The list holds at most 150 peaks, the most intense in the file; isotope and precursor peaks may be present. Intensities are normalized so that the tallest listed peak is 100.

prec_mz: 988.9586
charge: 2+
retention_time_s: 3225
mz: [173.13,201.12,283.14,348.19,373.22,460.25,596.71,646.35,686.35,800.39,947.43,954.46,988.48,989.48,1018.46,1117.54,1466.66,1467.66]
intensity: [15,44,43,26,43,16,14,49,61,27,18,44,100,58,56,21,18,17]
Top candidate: SIFYSDFVAM[Oxidation]NPESPTR (99%)
Chemical formula: C88H129N21O29S
Precursor mass error: +2.1 ppm
Intensity explained: 61%
Bond coverage: 10 of 16
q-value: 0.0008
Protein: Clustered mitochondria protein 1 (CLU1, Q03690)
Location: 403-419
Observed mass: 1975.903 Da
Termini: one end was not made by the enzyme
Annotation:
mz,ion
373.22,y3
460.25,y4
686.35,y6
800.39,y7
947.43,y8
1018.46,y9
1117.54,y10
1466.66,y13
201.12,b2
348.19,b3
954.46,y9-CH4SO
173.13,a2
1467.66,y13+i

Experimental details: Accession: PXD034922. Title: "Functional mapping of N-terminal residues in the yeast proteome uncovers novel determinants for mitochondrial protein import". The sample comes from Saccharomyces cerevisiae. Sample conditions: strain: BY4741; material: cells; genotype: ARD1-protein A tagged; treatment: bait Ard1p (NatA); extract: IgG affinity purification of translating ribosomes (sel-TRAP). Proteolytic enzyme: trypsin. Run on Q Exactive, fragmented with HCD.